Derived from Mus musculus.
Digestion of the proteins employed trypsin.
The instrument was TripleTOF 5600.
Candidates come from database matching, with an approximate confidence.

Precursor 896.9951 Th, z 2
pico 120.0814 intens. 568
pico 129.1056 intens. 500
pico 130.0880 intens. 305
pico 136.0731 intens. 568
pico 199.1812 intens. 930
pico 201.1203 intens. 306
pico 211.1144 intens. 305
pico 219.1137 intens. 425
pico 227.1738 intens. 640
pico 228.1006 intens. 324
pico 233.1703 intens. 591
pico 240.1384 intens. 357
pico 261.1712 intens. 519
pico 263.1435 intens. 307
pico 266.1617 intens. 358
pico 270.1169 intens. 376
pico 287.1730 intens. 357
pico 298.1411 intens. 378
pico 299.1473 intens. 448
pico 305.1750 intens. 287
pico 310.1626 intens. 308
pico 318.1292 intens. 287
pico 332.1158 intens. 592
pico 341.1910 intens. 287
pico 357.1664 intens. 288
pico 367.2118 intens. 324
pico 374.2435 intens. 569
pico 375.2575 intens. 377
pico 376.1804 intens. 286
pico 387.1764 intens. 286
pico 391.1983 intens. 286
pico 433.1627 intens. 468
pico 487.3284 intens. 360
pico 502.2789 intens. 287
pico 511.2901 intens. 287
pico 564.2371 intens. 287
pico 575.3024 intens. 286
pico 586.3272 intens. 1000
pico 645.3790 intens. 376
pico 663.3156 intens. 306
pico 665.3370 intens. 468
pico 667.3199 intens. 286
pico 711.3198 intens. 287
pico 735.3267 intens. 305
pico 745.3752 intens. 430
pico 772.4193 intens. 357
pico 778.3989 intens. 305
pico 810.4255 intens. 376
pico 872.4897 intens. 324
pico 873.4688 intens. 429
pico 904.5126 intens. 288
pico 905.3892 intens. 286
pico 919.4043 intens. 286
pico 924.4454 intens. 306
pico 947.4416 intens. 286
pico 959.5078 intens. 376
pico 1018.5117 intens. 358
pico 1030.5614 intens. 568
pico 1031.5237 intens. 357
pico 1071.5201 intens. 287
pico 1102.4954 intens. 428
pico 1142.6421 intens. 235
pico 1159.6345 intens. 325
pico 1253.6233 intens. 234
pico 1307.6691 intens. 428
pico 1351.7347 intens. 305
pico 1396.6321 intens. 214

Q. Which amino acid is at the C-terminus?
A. Lysine [K].

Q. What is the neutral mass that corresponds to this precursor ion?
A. M = (m/z − 1.00728) × 2 = 1791.976 Da.

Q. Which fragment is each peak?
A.
mz,ion
376.1804,y4
586.3272,y6
872.4897,y9
959.5078,y10
1030.5614,y11
227.1738,b2
374.2435,b3
487.3284,b4
130.0880,y1-NH3
199.1812,a2
287.1730,int(TGK)
120.0814,immonium F

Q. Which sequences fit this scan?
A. IIFLFEASTGKPLGDGK (almost certain, 99%)

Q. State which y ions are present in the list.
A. y4, y6, y9, y10 and y11.